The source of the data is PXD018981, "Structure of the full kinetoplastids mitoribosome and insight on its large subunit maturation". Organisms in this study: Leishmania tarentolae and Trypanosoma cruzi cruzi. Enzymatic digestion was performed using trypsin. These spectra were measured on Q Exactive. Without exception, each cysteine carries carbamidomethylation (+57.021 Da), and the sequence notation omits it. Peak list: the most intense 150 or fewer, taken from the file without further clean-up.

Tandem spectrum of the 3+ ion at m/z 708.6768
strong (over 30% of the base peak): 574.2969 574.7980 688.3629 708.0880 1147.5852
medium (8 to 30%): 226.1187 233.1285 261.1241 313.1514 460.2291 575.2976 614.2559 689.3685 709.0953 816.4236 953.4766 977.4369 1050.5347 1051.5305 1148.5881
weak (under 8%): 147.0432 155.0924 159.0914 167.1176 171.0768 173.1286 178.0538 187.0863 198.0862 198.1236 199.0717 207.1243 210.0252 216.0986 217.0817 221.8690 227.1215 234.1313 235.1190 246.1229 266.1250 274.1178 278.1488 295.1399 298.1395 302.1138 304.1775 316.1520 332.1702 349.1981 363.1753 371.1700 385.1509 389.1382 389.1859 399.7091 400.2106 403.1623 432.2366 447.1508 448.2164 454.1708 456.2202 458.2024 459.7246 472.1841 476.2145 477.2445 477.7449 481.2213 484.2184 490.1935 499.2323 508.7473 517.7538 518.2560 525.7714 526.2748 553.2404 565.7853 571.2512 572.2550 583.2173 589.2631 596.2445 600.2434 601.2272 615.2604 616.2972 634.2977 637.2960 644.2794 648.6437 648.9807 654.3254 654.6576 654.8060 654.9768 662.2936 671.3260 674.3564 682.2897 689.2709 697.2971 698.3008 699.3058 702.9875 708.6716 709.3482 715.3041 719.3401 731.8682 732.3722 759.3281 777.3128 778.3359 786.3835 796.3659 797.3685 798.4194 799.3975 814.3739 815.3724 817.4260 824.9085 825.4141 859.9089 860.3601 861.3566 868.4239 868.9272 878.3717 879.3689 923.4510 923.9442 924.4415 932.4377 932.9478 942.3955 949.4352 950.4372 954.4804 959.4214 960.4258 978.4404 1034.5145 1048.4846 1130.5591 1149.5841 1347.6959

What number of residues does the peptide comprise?
A total of 18 residues.

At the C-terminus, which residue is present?
L/I, leucine or isoleucine.

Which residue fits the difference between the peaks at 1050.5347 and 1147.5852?
The separation is 97.0505, consistent with proline (P) at residue mass 97.0528.

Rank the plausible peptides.
1. YPQSWDTVPPHQPSRSEI | 0.99

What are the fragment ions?
688.3629 [y6] | 816.4236 [y7] | 953.4766 [y8] | 477.2445 [y8 2+] | 1050.5347 [y9] | 525.7714 [y9 2+] | 1147.5852 [y10] | 574.2969 [y10 2+] | 1347.6959 [y12] | 674.3564 [y12 2+] | 731.8682 [y13 2+] | 824.9085 [y14 2+] | 868.4239 [y15 2+] | 654.3254 [y17 3+] | 261.1241 [b2] | 389.1859 [b3] | 476.2145 [b4] | 662.2936 [b5] | 777.3128 [b6] | 878.3717 [b7] | 977.4369 [b8] | 654.8060 [b11 2+] | 932.4377 [b16 2+] | 798.4194 [y7-H2O] | 799.3975 [y7-NH3] | 399.7091 [y7-H2O 2+] | 1130.5591 [y10-NH3] | 565.7853 [y10-NH3 2+] | 859.9089 [y15-NH3 2+] | 371.1700 [b3-H2O] | 458.2024 [b4-H2O] | 644.2794 [b5-H2O] | 860.3601 [b7-H2O] | 959.4214 [b8-H2O] | 233.1285 [a2] | 448.2164 [a4] | 634.2977 [a5] | 198.0862 [QS-H2O internal] | 198.1236 [PQ-CO internal] | 199.0717 [DT-H2O internal] | 207.1243 [PH-CO internal] | 216.0986 [QS internal] | 217.0817 [DT internal] | 226.1187 [PQ internal] | 235.1190 [PH internal] | 246.1229 [SW-CO internal] | 266.1250 [HQ internal] | 274.1178 [SW internal] | 295.1399 [PQS-H2O internal] | 298.1395 [DTV-H2O internal] | 302.1138 [WD internal] | 313.1514 [PQS internal] | 316.1520 [DTV internal] | 332.1702 [PPH internal] | 363.1753 [PHQ internal] | 385.1509 [WDT-H2O internal] | 403.1623 [WDT internal] | 460.2291 [PPHQ internal] | 490.1935 [SWDT internal] | 499.2323 [PQSW internal] | 614.2559 [PQSWD internal] | 715.3041 [PQSWDT internal] | 159.0914 [immonium W] | 227.1215 [PQ internal 13C] | 234.1313 [a2 13C] | 400.2106 [y7-H2O 2+ 13C] | 477.7449 [y8 2+ 13C] | 526.2748 [y9 2+ 13C] | 574.7980 [y10 2+ 13C] | 575.2976 [y10 2+ 13C2] | 615.2604 [PQSWD internal 13C] | 654.6576 [y17 3+ 13C] | 689.3685 [y6 13C] | 732.3722 [y13 2+ 13C] | 817.4260 [y7 13C] | 825.4141 [y14 2+ 13C] | 861.3566 [b7-H2O 13C] | 868.9272 [y15 2+ 13C] | 879.3689 [b7 13C] | 932.9478 [b16 2+ 13C] | 954.4804 [y8 13C] | 960.4258 [b8-H2O 13C] | 978.4404 [b8 13C] | 1051.5305 [y9 13C] | 1148.5881 [y10 13C] | 1149.5841 [y10 13C2]